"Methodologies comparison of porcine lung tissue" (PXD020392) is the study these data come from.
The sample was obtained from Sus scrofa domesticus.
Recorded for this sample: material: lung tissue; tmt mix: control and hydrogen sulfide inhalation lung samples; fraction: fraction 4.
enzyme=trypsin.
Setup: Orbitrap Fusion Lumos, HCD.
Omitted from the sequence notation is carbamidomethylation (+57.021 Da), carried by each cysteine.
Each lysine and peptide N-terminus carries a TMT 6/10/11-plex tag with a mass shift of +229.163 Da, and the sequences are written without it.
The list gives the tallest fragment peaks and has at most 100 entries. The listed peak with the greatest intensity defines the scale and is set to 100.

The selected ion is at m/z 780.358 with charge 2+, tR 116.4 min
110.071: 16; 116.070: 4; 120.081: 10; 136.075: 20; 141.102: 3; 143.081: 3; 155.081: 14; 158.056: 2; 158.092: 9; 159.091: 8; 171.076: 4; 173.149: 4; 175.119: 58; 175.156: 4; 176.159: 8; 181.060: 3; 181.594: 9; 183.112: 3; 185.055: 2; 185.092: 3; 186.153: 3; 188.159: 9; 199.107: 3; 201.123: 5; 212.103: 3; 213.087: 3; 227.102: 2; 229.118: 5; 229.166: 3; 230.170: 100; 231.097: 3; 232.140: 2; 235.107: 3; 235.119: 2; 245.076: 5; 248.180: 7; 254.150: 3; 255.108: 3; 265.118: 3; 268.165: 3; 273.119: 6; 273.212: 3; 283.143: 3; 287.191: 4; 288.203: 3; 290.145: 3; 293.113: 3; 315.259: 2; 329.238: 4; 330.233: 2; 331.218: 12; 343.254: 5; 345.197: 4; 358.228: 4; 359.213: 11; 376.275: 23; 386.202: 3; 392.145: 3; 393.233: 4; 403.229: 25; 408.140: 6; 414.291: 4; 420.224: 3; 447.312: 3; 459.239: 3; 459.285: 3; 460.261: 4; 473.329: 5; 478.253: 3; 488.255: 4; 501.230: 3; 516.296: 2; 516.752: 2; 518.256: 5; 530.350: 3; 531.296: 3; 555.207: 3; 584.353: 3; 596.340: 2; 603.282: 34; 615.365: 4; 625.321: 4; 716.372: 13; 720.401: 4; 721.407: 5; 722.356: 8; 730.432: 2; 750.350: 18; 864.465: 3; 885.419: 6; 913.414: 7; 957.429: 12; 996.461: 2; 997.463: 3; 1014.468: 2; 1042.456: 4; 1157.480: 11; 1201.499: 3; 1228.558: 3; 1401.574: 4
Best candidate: EEDFYEDLDR
Estimated confidence: 99%
Next best: nothing close
Modifications: only the fixed ones
Formula: C65[13C]4H99N14[15N]O26
Calculated monoisotopic mass: 1558.6990 Da
Explained intensity: 55%
Bonds covered: 9 of 9
Stretches of unproven order: none
Peak annotations: 120.081 -> Imm-F, 136.075 -> Imm-Y, 158.092 -> y_1-NH3, 175.119 -> y_1, 230.170 -> intact tag, 273.119 -> y_2-NH3, 290.145 -> y_2, 331.218 -> a_1, 359.213 -> b_1, 386.202 -> y_3-NH3, 392.145 -> int. EDF, 403.229 -> y_3, 408.140 -> int. YED, 460.261 -> a_2, 488.255 -> b_2, 501.230 -> y_4-NH3, 518.256 -> y_4, 555.207 -> int. EDFY, 603.282 -> b_3, 722.356 -> a_4, 750.350 -> b_4, 885.419 -> a_5, 913.414 -> b_5, 957.429 -> y_7, 1042.456 -> b_6, 1157.480 -> b_7, 1201.499 -> y_9